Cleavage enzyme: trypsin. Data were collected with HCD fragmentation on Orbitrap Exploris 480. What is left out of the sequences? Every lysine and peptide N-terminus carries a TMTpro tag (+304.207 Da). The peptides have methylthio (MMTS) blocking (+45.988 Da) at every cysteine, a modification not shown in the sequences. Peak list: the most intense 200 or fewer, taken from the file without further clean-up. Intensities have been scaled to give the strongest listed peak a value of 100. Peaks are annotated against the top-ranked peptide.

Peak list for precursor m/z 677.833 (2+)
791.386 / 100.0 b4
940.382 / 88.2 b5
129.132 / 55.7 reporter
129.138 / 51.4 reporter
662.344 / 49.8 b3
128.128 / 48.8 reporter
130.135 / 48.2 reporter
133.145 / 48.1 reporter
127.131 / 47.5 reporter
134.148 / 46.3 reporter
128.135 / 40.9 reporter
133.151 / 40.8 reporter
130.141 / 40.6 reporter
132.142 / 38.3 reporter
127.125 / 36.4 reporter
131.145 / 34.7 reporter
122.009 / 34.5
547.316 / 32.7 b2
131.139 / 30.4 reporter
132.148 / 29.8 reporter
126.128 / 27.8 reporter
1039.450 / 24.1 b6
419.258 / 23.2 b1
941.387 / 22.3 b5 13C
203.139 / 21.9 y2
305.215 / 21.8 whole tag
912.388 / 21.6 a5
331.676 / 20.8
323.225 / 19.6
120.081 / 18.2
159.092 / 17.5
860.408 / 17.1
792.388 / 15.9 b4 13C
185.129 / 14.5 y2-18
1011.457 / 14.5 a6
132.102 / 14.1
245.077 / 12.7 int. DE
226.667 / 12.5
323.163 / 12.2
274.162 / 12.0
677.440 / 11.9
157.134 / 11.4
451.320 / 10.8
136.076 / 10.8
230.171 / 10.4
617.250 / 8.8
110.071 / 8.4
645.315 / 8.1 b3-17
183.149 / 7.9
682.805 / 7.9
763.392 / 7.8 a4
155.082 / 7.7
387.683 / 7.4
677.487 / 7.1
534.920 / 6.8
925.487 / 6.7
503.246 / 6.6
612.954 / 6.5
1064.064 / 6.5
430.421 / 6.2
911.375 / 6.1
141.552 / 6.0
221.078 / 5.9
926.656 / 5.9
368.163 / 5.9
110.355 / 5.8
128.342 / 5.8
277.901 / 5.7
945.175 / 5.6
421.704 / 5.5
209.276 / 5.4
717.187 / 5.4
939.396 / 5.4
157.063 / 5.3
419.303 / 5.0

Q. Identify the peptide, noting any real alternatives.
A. NQDECVIAL, high

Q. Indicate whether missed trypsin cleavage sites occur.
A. There are none.

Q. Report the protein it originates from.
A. Ubiquitin-associated protein 2-like (UBAP2L, Q14157), residues 64 to 72.

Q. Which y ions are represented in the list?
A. y2.

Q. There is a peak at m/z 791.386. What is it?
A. m/z 791.386 corresponds to b4, i.e. the first 4 residues (NQDE), charge 1+.